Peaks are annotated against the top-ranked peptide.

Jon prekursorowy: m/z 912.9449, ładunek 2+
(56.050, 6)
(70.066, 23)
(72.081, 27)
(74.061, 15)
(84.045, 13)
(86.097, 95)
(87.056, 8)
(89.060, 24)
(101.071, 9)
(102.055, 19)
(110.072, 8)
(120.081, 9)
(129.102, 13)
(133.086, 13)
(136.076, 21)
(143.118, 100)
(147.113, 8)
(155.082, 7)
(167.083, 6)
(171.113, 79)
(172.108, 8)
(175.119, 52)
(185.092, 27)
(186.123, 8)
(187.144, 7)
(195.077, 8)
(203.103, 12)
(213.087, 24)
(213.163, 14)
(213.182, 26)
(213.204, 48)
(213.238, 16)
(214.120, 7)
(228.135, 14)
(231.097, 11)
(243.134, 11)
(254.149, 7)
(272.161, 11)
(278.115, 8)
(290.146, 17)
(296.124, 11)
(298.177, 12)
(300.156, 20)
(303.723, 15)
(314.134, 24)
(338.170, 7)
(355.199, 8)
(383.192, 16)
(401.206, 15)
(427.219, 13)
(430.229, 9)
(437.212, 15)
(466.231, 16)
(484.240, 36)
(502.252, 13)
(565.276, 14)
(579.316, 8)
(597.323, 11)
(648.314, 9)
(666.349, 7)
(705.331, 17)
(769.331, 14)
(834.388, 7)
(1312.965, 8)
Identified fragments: y1 = 175.12, y2 = 290.15, y3 = 437.21, y4 = 565.28, y6 = 769.33, b2 = 171.11, b3 = 300.16, b4 = 401.21, b5 = 502.25, y5-CH4SO = 648.31, y6-CH4SO = 705.33, b4-H2O = 383.19, b5-H2O = 484.24, b6-H2O = 597.32, a2 = 143.12, a3 = 272.16, internal TT-H2O = 185.09, internal NV-CO = 186.12, internal TT = 203.10, internal ET-H2O = 213.09, internal NV = 214.12, internal LN = 228.14, internal ET = 231.10, internal IE = 243.13, internal TTLN = 430.23, imm. V = 72.08, imm. T = 74.06, imm. E-H2O = 84.05, imm. L/I = 86.10, imm. N = 87.06, imm. Q = 101.07, imm. E = 102.06, imm. F = 120.08
ID: GIETTLNVVEGM(ox)QFDR (firm, 99%)
Mods: oxidation on M12; Formula: C77H125N21O28S; Calculated mass: 1823.8724 Da; Precursor error: +1.6 ppm; Matched intensity: 65%; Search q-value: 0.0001; Organism: Fructobacillus tropaeoli; Measured neutral mass: 1823.875 Da; Order taken from the database: G1-I2, L6-E10, G11-M12

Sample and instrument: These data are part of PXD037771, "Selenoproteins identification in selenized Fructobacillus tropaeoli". The analysed material came from Fructobacillus tropaeoli. Conditions of this sample: strain: CRL 2034; material: cell-free extract; medium: MRSf; time: 24 h growth; extract: size-exclusion chromatography selenium peak fraction, trypsin digest. Proteolytic enzyme: trypsin. Acquired on Q Exactive HF with HCD.